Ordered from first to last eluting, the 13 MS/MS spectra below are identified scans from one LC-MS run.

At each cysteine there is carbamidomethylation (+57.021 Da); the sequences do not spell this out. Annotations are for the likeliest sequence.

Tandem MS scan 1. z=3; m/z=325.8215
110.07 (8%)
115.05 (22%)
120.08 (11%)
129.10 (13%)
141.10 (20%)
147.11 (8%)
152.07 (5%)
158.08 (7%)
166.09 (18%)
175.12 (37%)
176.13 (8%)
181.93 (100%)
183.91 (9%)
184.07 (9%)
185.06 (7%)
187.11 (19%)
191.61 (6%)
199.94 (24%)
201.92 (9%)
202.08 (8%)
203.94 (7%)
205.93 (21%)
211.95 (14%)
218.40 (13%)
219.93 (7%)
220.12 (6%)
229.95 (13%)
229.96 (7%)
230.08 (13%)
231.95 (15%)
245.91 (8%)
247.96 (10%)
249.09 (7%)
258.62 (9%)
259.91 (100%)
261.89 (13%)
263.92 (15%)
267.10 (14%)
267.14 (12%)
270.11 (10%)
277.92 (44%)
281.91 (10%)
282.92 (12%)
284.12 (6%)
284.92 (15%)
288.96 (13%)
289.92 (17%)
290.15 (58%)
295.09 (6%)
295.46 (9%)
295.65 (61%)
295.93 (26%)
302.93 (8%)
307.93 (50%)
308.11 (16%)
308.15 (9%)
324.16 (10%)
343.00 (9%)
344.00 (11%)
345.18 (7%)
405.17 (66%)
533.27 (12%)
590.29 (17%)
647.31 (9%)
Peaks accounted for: 175.12 = y1, 202.08 = a2, 230.08 = b2, 290.15 = y2, 324.16 = y4²⁺, 405.17 = y3, 647.31 = y4
Peptide call: NDVK(gg)DDR
Probability: 99%
Backbone bonds with an ion: 5 of 6 | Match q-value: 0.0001 | Organism: Homo sapiens | Measured neutral mass: 974.443 Da | Residues the ladder does not order: N1-D2

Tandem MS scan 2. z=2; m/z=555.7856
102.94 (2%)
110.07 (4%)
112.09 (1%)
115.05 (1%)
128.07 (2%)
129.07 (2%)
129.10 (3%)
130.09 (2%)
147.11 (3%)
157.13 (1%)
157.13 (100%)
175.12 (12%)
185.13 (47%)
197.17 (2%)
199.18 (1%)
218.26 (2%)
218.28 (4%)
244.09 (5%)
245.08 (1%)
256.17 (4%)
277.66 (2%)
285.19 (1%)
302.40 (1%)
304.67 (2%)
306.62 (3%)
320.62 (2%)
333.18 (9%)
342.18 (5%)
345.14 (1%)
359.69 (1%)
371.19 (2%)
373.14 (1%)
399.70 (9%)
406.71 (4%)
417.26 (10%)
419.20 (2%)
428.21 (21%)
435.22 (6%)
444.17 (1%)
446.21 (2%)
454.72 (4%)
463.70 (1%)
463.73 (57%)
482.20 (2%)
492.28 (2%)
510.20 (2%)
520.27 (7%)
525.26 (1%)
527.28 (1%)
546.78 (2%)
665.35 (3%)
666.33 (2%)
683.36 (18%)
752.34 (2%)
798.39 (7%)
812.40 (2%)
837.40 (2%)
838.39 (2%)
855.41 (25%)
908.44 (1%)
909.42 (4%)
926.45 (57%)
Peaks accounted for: 110.07 = immonium H, 112.09 = immonium R-NH3, 129.07 = AG internal, 157.13 = a2, 175.12 = y1, 185.13 = b2, 244.09 = AGD internal, 245.08 = DE internal, 256.17 = b3, 333.18 = y4-H2O²⁺, 342.18 = y4²⁺, 373.14 = AGDE internal, 399.70 = y5²⁺, 417.26 = y2, 419.20 = y6-H2O²⁺, 454.72 = y7-H2O²⁺, 463.73 = y7²⁺, 520.27 = y8²⁺, 546.78 = p-H2O²⁺, 665.35 = y4-H2O, 666.33 = y4-NH3, 683.36 = y4, 798.39 = y5, 837.40 = y6-H2O, 838.39 = y6-NH3, 855.41 = y6, 908.44 = y7-H2O, 909.42 = y7-NH3, 926.45 = y7
Peptide call: AIAGDEHK(gg)R
Probability: 99%
Backbone bonds with an ion: 7 of 8 | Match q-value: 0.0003 | Organism: Homo sapiens | Measured neutral mass: 1109.557 Da | Residues the ladder does not order: E6-H7

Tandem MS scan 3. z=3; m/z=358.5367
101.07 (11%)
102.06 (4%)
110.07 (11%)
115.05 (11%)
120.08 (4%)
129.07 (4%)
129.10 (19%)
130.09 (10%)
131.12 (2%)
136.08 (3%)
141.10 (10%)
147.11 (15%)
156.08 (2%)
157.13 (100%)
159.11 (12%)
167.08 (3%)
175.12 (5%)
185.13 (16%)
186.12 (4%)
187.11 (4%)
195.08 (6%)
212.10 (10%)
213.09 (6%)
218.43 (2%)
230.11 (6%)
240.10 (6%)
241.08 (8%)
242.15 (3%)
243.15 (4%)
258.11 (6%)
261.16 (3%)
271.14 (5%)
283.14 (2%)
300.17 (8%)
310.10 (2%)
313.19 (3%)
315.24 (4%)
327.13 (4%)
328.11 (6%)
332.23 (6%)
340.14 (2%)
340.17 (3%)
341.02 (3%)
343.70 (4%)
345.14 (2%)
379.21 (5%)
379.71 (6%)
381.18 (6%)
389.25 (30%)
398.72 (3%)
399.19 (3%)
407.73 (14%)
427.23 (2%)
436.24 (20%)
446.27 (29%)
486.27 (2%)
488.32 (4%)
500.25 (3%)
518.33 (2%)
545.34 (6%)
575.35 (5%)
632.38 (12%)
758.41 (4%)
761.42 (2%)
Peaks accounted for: 101.07 = immonium Q, 102.06 = immonium E, 129.10 = y1-H2O, 130.09 = y1-NH3, 147.11 = y1, 157.13 = a2, 159.11 = SV-CO internal, 185.13 = b2, 187.11 = SV internal, 230.11 = QE-CO internal, 240.10 = QE-H2O internal, 242.15 = IQ internal, 258.11 = QE internal, 300.17 = GK(gg) internal, 313.19 = b3, 327.13 = QES-H2O internal, 345.14 = QES internal, 389.25 = y2, 436.24 = y7-H2O²⁺, 446.27 = y3, 486.27 = SVGK(gg) internal, 545.34 = y4, 632.38 = y5, 761.42 = y6
Peptide call: AIQESVGK(gg)K
Probability: 99%
Backbone bonds with an ion: 7 of 8 | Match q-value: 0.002 | Organism: Homo sapiens | Measured neutral mass: 1072.588 Da | Residues the ladder does not order: A1-I2

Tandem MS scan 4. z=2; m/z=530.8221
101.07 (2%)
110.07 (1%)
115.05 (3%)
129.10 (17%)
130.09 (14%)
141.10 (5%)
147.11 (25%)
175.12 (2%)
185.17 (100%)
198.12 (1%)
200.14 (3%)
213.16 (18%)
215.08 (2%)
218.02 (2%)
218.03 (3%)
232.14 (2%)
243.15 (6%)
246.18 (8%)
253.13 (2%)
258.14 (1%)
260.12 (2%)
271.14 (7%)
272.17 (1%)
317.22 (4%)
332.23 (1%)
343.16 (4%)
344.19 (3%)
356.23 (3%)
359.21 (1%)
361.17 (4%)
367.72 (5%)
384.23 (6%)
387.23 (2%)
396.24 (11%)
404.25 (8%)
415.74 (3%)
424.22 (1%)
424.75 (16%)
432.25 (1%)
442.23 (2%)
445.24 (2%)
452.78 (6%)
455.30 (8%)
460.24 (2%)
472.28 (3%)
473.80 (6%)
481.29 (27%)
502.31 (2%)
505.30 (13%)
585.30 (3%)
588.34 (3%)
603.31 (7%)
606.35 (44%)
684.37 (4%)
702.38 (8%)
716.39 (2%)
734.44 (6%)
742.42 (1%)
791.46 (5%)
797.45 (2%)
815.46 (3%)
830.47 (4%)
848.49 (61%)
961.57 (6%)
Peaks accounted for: 129.10 = y1-H2O, 130.09 = y1-NH3, 147.11 = y1, 185.17 = a2, 213.16 = b2, 246.18 = y2, 258.14 = SAV internal, 260.12 = TSA internal, 317.22 = y3, 344.19 = K(gg)T internal, 356.23 = IK(gg) internal, 361.17 = TTSA internal, 404.25 = y4, 415.74 = y7-H2O²⁺, 424.75 = y7²⁺, 445.24 = K(gg)TT internal, 455.30 = b3, 472.28 = y8-H2O²⁺, 481.29 = y8²⁺, 505.30 = y5, 588.34 = y6-H2O, 606.35 = y6, 797.45 = b7-H2O, 815.46 = b7, 830.47 = y7-H2O, 848.49 = y7, 961.57 = y8
Peptide call: VIK(gg)TTSAVK
Probability: 99%
Backbone bonds with an ion: 8 of 8 | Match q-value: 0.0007 | Organism: Homo sapiens | Measured neutral mass: 1059.630 Da | Residues the ladder does not order: none

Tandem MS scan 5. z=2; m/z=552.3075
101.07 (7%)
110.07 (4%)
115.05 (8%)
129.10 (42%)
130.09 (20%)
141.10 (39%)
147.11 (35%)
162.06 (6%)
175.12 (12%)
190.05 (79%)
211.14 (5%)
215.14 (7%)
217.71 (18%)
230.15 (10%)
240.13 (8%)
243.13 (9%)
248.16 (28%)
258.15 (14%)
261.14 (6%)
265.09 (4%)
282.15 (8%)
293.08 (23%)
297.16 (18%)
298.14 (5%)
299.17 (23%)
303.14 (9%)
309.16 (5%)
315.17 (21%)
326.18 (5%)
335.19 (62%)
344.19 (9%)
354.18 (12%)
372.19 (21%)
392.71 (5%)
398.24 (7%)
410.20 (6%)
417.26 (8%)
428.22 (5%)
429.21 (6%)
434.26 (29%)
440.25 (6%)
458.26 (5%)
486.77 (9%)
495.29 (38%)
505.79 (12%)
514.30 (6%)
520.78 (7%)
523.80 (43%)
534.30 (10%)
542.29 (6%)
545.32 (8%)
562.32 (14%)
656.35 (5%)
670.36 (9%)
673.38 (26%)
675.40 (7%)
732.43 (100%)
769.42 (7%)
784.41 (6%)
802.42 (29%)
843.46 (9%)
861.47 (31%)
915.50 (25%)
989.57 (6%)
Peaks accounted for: 101.07 = immonium Q, 129.10 = y1-H2O, 130.09 = y1-NH3, 147.11 = y1, 230.15 = y2-H2O, 248.16 = y2, 297.16 = QVS-H2O internal, 299.17 = GLQ internal, 315.17 = QVS internal, 335.19 = y3, 344.19 = a2, 354.18 = b2-H2O, 372.19 = b2, 398.24 = GLQV internal, 428.22 = EGLQ internal, 429.21 = b3, 434.26 = y4, 514.30 = a4, 542.29 = b4, 562.32 = y5, 670.36 = b5, 675.40 = y6, 732.43 = y7, 769.42 = b6, 843.46 = y8-H2O, 861.47 = y8
Peptide call: K(gg)EGLQVSTK
Probability: 99%
Backbone bonds with an ion: 8 of 8 | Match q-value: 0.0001 | Organism: Homo sapiens | Measured neutral mass: 1102.600 Da | Residues the ladder does not order: none

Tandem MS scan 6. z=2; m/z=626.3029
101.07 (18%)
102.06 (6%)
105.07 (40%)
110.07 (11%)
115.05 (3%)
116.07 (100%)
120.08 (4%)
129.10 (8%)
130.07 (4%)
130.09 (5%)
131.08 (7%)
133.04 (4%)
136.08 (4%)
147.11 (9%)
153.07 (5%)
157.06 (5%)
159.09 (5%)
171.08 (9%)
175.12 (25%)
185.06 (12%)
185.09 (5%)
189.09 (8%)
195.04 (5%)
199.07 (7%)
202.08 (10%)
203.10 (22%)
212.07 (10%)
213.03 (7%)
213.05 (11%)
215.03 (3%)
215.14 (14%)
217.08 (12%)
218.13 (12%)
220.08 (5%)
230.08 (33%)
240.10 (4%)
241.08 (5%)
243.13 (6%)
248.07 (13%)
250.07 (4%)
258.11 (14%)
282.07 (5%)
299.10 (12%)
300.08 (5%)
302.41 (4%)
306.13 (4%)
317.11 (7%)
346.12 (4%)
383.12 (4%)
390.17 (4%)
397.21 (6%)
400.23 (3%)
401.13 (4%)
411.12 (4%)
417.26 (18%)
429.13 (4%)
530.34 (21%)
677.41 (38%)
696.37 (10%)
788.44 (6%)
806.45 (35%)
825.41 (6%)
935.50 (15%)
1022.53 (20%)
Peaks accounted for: 102.06 = immonium E, 120.08 = immonium F, 175.12 = y1, 202.08 = a2, 212.07 = b2-H2O, 213.05 = b2-NH3, 230.08 = b2, 299.10 = b3-H2O, 300.08 = b3-NH3, 317.11 = b3, 346.12 = SEE internal, 400.23 = y2-NH3, 417.26 = y2, 429.13 = b4-NH3, 530.34 = y3, 677.41 = y4, 788.44 = y5-H2O, 806.45 = y5, 935.50 = y6, 1022.53 = y7
Peptide call: DNSEEFLK(gg)R
Probability: 99%
Backbone bonds with an ion: 7 of 8 | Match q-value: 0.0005 | Organism: Homo sapiens | Measured neutral mass: 1250.591 Da | Residues the ladder does not order: D1-N2

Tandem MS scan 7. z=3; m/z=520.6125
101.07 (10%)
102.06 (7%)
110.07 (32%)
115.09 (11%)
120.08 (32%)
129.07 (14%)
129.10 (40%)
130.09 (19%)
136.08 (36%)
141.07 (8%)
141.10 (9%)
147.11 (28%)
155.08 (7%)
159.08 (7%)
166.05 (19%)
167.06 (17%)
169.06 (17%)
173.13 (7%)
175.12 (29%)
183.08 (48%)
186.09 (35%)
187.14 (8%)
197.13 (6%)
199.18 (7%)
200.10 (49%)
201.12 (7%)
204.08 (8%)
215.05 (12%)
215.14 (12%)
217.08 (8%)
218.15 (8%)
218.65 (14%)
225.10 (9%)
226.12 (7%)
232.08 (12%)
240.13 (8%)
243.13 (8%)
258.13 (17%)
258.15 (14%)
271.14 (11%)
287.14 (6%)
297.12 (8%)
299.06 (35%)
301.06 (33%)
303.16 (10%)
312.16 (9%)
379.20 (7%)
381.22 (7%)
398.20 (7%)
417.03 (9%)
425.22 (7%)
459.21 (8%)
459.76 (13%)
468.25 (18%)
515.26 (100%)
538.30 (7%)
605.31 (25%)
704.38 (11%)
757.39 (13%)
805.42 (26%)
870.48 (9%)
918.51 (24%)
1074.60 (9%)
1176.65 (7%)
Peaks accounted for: 101.07 = immonium Q, 110.07 = immonium H, 129.10 = y1-H2O, 130.09 = y1-NH3, 136.08 = immonium Y, 147.11 = y1, 183.08 = b2-NH3, 200.10 = b2, 201.12 = y2-NH3, 218.15 = y2, 240.13 = TGV-H2O internal, 258.15 = TGV internal, 287.14 = GQT internal, 303.16 = y5²⁺, 381.22 = y3, 425.22 = TVHS internal, 459.76 = y8²⁺, 468.25 = y4, 605.31 = y5, 704.38 = y6, 805.42 = y7, 918.51 = y8, 1074.60 = y10
Peptide call: AQGQTGVLTVHSYAK
Probability: 99%
Backbone bonds with an ion: 10 of 14 | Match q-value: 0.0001 | Organism: Homo sapiens | Measured neutral mass: 1558.816 Da | Residues the ladder does not order: A1-Q2, G3-T5, G6-V7

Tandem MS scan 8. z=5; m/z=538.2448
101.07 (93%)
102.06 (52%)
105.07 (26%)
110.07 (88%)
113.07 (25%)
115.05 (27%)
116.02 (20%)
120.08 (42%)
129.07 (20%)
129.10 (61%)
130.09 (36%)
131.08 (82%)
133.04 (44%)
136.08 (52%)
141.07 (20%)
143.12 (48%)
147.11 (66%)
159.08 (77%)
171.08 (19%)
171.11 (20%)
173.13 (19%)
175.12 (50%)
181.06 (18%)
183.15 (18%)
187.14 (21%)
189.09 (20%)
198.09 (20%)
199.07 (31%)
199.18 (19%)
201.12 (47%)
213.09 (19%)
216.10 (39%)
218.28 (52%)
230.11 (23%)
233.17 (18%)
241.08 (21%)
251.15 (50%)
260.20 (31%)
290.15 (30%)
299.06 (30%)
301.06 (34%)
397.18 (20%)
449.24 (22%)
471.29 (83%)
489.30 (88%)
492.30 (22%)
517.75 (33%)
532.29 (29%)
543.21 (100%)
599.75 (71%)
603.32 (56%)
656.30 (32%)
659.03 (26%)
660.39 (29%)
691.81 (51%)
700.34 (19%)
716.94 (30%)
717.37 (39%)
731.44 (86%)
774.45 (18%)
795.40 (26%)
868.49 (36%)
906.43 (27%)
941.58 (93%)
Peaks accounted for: 102.06 = immonium E, 110.07 = immonium H, 131.08 = a2, 133.04 = immonium C(cam), 136.08 = immonium Y, 141.07 = b2-H2O, 159.08 = b2, 175.12 = y1, 290.15 = y2, 532.29 = y3, 543.21 = b9²⁺, 599.75 = b10²⁺, 603.32 = y4, 656.30 = b11²⁺, 691.81 = b12²⁺, 700.34 = y5-NH3, 717.37 = y5
Peptide call: TGHYECAEHLIACEADLNAK(gg)DR
Probability: 90%
Backbone bonds with an ion: 10 of 21 | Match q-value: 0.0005 | Organism: Homo sapiens | Measured neutral mass: 2686.188 Da | Residues the ladder does not order: T1-G2, H3-H9, C13-L17

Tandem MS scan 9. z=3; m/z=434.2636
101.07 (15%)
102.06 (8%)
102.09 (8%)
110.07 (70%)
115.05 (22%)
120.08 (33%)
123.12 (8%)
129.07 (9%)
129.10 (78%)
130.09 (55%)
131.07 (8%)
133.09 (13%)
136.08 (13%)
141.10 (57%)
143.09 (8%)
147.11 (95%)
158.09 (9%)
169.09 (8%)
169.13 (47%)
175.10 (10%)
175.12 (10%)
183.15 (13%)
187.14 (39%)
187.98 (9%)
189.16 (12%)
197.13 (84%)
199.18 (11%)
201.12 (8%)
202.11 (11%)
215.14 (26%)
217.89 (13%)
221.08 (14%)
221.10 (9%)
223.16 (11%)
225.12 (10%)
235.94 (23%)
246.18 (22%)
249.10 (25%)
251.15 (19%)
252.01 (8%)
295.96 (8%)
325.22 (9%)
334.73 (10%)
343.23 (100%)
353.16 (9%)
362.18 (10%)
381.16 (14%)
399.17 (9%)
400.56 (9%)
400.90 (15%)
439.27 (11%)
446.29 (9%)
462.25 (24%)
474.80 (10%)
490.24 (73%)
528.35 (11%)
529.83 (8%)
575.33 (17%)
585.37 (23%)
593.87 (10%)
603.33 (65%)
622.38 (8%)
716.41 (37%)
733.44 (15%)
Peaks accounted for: 101.07 = immonium Q, 110.07 = immonium H, 129.10 = y1-H2O, 130.09 = y1-NH3, 147.11 = y1, 197.13 = a2, 223.16 = HL-CO internal, 225.12 = b2, 246.18 = y2, 251.15 = HL internal, 325.22 = y3-H2O, 343.23 = y3, 439.27 = K(gg)PV internal, 462.25 = a4, 474.80 = y7²⁺, 490.24 = b4, 575.33 = a5, 585.37 = y4, 603.33 = b5, 716.41 = b6
Peptide call: (pyro)-QLQHLLK(gg)PVK
Probability: 99%
Backbone bonds with an ion: 8 of 9 | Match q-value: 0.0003 | Organism: Homo sapiens | Measured neutral mass: 1299.769 Da | Residues the ladder does not order: Q1-L2

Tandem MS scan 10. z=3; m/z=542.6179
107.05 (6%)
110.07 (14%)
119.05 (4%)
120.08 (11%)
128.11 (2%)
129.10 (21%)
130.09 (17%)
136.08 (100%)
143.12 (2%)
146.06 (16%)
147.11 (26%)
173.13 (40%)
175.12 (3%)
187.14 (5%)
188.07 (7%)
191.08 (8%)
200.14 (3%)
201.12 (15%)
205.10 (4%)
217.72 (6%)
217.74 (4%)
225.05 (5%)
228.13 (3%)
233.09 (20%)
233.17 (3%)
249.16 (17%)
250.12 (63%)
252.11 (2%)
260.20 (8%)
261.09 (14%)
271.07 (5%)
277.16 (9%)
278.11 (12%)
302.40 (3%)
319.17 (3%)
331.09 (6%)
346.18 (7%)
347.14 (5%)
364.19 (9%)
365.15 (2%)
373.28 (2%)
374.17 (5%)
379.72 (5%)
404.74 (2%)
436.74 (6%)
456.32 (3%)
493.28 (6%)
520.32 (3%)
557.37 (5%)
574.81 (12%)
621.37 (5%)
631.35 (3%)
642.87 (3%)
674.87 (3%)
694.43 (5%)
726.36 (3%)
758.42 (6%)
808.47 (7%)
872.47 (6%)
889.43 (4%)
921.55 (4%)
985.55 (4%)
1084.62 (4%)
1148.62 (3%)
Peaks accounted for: 110.07 = immonium H, 129.10 = y1-H2O, 130.09 = y1-NH3, 136.08 = immonium Y, 147.11 = y1, 173.13 = SI-CO internal, 187.14 = y3²⁺, 200.14 = LN-CO internal, 201.12 = SI internal, 228.13 = LN internal, 249.16 = IY-CO internal, 250.12 = a2, 252.11 = NH internal, 260.20 = y2, 261.09 = b2-NH3, 277.16 = IY internal, 278.11 = b2, 346.18 = YSI-H2O internal, 347.14 = b3-H2O, 364.19 = YSI internal, 365.15 = b3, 373.28 = y3, 379.72 = y6²⁺, 404.74 = y7-CH4SO²⁺, 436.74 = y7²⁺, 456.32 = y4-CH4SO, 493.28 = y8²⁺, 520.32 = y4, 557.37 = y5-CH4SO, 574.81 = y9²⁺, 621.37 = y5, 631.35 = y10²⁺, 642.87 = y11-CH4SO²⁺, 674.87 = y11²⁺, 694.43 = y6-CH4SO, 758.42 = y6, 808.47 = y7-CH4SO, 872.47 = y7, 921.55 = y8-CH4SO, 985.55 = y8, 1084.62 = y9-CH4SO, 1148.62 = y9
Peptide call: NYSIYLNHTM(ox)LLK
Probability: 99%
Backbone bonds with an ion: 11 of 12 | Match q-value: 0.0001 | Organism: Homo sapiens | Measured neutral mass: 1624.832 Da | Residues the ladder does not order: N1-Y2

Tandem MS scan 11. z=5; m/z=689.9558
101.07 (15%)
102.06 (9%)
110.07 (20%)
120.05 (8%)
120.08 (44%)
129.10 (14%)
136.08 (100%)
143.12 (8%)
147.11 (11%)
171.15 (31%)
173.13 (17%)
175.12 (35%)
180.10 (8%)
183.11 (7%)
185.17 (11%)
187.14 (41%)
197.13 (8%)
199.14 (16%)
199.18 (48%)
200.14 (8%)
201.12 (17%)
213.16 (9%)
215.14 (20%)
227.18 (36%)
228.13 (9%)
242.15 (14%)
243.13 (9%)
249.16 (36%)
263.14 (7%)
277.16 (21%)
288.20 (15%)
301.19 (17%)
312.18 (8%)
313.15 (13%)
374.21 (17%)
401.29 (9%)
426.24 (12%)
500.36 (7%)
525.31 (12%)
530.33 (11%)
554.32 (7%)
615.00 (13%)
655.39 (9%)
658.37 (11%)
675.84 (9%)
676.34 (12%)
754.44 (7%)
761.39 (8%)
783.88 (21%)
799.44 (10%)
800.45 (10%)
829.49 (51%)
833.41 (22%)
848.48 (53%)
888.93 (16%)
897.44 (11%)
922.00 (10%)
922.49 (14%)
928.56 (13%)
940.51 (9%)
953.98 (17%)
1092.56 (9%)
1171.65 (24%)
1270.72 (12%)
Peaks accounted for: 101.07 = immonium Q, 102.06 = immonium E, 110.07 = immonium H, 136.08 = immonium Y, 171.15 = a2, 175.12 = y1, 199.14 = b2, 312.18 = y2, 554.32 = y3, 675.84 = y10²⁺, 676.34 = y10²⁺ M+1, 754.44 = y5, 761.39 = y18³⁺, 783.88 = y12²⁺, 833.41 = y13²⁺, 888.93 = y14-NH3²⁺, 897.44 = y14²⁺, 940.51 = y6, 953.98 = y15²⁺
Peptide call: VVGSELVDTYTVYIIQVTDGSHEWTVK(gg)HR
Probability: 90%
Backbone bonds with an ion: 12 of 28 | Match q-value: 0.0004 | Organism: Homo sapiens | Measured neutral mass: 3444.743 Da | Residues the ladder does not order: G3-T11, V12-I14, T18-D19, G20-E23, T25-V26

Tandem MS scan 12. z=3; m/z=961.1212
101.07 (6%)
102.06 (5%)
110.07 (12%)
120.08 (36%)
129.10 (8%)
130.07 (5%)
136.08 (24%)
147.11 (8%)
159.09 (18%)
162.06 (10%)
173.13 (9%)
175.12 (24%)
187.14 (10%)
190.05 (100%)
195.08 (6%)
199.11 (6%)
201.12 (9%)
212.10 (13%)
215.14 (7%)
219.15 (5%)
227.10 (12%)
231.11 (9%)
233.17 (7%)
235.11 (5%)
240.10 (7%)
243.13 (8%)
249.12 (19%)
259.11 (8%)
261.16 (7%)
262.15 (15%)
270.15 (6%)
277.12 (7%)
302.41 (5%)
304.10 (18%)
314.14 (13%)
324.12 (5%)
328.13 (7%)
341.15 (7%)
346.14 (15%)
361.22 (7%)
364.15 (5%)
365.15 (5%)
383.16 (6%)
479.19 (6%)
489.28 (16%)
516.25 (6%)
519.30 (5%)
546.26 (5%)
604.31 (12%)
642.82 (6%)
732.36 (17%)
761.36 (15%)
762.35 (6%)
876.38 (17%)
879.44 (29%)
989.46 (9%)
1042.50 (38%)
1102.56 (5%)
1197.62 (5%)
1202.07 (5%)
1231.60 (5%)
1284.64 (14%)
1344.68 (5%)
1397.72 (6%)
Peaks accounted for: 101.07 = immonium Q, 102.06 = immonium E, 120.08 = immonium F, 136.08 = immonium Y, 162.06 = a1, 173.13 = SI-CO internal, 175.12 = y1, 190.05 = b1, 199.11 = PE-CO internal, 201.12 = SI internal, 212.10 = NP internal, 215.14 = IE-CO internal, 227.10 = PE internal, 233.17 = IF-CO internal, 240.10 = b2-CH4SO, 243.13 = IE internal, 261.16 = IF internal, 262.15 = y2, 304.10 = b2, 314.14 = PES internal, 341.15 = NPE internal, 361.22 = y3, 489.28 = y4, 519.30 = YLK(gg) internal, 604.31 = y5, 642.82 = y9²⁺, 732.36 = y6, 879.44 = y7, 1042.50 = y8, 1284.64 = y9, 1397.72 = y10
Peptide call: (ac)-M(ox)NPESSIFIEDYLK(gg)YFQDQVSR
Probability: 99%
Backbone bonds with an ion: 12 of 21 | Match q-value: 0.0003 | Organism: Homo sapiens | Measured neutral mass: 2880.342 Da | Residues the ladder does not order: P3-Y12

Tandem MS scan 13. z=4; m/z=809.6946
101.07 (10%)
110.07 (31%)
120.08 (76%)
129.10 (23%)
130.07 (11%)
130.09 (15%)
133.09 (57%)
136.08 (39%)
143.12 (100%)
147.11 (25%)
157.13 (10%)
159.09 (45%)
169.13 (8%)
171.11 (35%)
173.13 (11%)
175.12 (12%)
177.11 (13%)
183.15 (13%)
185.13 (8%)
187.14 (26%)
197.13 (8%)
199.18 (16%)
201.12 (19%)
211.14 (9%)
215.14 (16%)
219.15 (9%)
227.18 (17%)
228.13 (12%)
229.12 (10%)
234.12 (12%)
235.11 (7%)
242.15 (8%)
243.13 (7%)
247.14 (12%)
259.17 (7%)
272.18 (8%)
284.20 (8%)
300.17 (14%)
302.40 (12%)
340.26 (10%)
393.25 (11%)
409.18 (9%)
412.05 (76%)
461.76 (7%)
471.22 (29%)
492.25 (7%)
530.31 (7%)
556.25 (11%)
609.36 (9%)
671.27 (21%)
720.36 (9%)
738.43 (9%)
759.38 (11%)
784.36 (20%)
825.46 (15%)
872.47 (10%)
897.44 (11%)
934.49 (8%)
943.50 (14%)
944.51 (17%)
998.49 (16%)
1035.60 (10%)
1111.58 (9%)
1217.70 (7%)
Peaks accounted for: 101.07 = immonium Q, 110.07 = immonium H, 120.08 = immonium F, 129.10 = y1-H2O, 130.09 = y1-NH3, 147.11 = y1, 159.09 = immonium W, 219.15 = a2, 247.14 = b2, 409.18 = y3, 461.76 = b8²⁺, 492.25 = y4-CH4SO, 556.25 = y4, 609.36 = b11-H2O²⁺, 671.27 = y5, 720.36 = y6-CH4SO, 738.43 = b6, 784.36 = y6, 825.46 = b7, 897.44 = y7, 934.49 = y8-CH4SO, 998.49 = y8, 1035.60 = b9, 1111.58 = y9, 1217.70 = b11-H2O
Peptide call: VFLQHLSPLLSLSTFAALWLTILDFM(ox)DK
Probability: 90%
Backbone bonds with an ion: 13 of 27 | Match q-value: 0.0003 | Organism: Homo sapiens | Measured neutral mass: 3234.749 Da | Residues the ladder does not order: V1-F2, L3-L6, L10-W19, M26-D27

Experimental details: The sample comes from Homo sapiens. Recorded for this sample: strain: U2OS; material: cells; treatment: MG132 (proteasome inhibitor); dose: 10 µM; time: 4 h; medium: DMEM with 10% fetal bovine serum; extract: diGly (K-ε-GG) antibody enrichment; fraction: pool P2. The protease used was trypsin. MS instrument: Q Exactive | fragmentation: HCD.